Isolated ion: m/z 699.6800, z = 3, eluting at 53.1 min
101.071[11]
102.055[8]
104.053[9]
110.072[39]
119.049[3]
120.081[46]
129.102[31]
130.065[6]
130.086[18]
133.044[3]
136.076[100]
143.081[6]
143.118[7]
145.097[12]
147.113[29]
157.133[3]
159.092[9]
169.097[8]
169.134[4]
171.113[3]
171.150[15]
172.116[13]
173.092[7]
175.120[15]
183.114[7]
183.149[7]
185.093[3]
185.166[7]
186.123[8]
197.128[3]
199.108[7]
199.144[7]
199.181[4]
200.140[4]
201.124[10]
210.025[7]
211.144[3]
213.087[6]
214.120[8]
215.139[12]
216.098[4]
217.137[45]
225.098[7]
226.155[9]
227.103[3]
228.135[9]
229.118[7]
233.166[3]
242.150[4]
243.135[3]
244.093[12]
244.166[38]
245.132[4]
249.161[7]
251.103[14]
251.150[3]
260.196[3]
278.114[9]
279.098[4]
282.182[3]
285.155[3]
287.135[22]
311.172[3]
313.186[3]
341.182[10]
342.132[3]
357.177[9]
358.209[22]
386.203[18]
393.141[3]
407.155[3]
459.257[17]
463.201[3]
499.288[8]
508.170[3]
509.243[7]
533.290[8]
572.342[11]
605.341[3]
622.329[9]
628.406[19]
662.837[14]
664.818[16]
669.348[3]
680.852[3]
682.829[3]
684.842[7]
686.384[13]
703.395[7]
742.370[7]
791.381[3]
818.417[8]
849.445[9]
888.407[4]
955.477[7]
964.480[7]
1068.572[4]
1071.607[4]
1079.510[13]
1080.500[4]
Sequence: TANVLQDYLDDYNLTNPK [highly likely]
Modified residues: none | Formula: C92H141N23O33 | Explained intensity: 43% | Bonds covered: 14 of 17 | Protein: Dynein axonemal heavy chain 6 (DNAH6, Q9C0G6) | Protein's organism: Homo sapiens | Measured neutral mass: 2096.018 Da | Residues whose order the peaks leave open: T1-A2, Q6-D7, Y8-L9
Peak labels:
147.113 → y1
244.166 → y2
358.209 → y3
459.257 → y4
572.342 → y5
686.384 → y6
849.445 → y7
964.480 → y8
1079.510 → y9
173.092 → b2
287.135 → b3
386.203 → b4
499.288 → b5
742.370 → b7
129.102 → y1-H2O
130.086 → y1-NH3
226.155 → y2-H2O
341.182 → y3-NH3
888.407 → b8-NH3
145.097 → a2
285.155 → int ANV
357.177 → int LQD
393.141 → int DYN
407.155 → int QDY
508.170 → int DDYN
101.071 → Q immonium
136.076 → Y immonium

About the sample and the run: organism=Homo sapiens. Conditions of this sample: material: ejaculated spermatozoa. Peptides were generated by digestion with trypsin. Fragmentation: HCD.